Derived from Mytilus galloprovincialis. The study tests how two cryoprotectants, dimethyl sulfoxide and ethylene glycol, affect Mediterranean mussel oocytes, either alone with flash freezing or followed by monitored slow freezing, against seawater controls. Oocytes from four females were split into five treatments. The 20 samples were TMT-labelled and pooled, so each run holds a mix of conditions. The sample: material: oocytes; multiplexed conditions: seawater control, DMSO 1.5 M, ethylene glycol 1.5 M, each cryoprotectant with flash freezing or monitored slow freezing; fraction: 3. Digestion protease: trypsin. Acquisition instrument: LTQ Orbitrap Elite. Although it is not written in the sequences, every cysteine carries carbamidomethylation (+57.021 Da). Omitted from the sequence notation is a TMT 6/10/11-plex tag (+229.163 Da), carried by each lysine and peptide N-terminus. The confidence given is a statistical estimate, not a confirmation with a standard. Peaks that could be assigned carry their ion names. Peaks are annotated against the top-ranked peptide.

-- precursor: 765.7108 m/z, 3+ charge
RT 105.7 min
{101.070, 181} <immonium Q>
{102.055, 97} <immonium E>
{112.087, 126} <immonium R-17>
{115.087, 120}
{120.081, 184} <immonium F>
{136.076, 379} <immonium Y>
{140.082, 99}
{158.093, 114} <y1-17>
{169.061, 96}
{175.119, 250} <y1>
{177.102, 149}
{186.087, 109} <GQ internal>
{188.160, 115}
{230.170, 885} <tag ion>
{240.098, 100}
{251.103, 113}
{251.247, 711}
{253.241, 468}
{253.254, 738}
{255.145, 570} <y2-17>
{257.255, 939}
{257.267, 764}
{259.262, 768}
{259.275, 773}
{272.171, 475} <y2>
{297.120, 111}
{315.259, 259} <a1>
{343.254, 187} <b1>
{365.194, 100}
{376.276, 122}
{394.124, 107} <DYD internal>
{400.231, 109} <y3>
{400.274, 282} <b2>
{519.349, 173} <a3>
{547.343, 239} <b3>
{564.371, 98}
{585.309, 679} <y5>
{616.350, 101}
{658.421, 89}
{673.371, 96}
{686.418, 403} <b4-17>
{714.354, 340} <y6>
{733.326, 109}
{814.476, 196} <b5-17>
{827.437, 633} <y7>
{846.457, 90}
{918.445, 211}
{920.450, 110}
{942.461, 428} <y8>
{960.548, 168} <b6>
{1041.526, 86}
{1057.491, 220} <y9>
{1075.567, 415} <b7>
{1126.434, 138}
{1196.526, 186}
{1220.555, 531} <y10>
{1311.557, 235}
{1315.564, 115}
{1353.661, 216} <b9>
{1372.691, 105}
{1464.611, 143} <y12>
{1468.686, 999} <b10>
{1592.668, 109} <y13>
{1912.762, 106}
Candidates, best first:
1. IGFRQEDYDDLEGQQPR (prob. 0.99)
PTMs: only the fixed ones
Elemental formula: C96[13C]4H152N27[15N]O34
Bond coverage: 15 of 16
Source protein: Presenilin (MGAL_10B092236B, A0A8B6H4J3)
Precursor neutral mass: 2294.111 Da
Stretches of unproven order: G13-Q14